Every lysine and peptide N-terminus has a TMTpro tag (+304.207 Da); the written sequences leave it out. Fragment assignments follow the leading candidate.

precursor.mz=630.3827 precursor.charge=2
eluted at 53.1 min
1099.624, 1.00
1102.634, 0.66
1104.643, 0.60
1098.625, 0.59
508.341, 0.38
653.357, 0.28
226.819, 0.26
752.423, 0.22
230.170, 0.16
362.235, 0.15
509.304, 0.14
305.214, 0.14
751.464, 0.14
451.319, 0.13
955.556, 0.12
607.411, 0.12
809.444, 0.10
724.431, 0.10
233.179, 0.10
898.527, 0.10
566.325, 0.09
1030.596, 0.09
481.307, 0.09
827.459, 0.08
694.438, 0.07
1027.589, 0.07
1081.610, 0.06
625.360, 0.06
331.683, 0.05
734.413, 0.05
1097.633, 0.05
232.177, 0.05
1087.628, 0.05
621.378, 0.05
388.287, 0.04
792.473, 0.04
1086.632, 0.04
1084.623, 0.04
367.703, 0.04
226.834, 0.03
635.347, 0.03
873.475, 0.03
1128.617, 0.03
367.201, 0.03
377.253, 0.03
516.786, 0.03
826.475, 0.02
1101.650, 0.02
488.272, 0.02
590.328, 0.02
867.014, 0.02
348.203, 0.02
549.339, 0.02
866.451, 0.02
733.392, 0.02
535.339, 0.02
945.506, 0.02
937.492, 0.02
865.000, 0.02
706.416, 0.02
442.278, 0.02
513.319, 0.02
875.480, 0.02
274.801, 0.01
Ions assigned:
451.319: y1 +K
508.341: y2 +G
607.411: y3 +V
694.438: y4 +S
751.464: y5 +G
898.527: y6 +F
362.235: b1 +G
509.304: b2 +F
566.325: b3 +G
653.357: b4 +S
752.423: b5 +V
809.444: b6 +G
635.347: b4-H2O
734.413: b5-H2O
481.307: a2
625.360: a4
724.431: a5
621.378: p-H2O++
305.214: whole tag
Call: GFGSVGK, probability 0.99
Modified residues: only the fixed ones
Calculated monoisotopic mass: 1258.7531 Da
Precursor error: -1.8 ppm
Matched intensity: 34%
Backbone bonds with an ion: 6 of 6
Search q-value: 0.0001
Protein match: PhoD-like phosphatase metallophosphatase domain-containing protein (Bd2384, Q6MKK4)

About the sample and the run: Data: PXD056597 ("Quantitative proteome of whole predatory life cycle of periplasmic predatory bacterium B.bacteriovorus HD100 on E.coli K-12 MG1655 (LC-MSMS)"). The analysed material came from Bdellovibrio bacteriovorus HD100. The sample: strain: HD100 and K-12 MG1655; material: cell pellet; genotype: wild type; medium: Ca/HEPES buffer. Proteins were subjected to digestion with trypsin. Run on Orbitrap Fusion Lumos.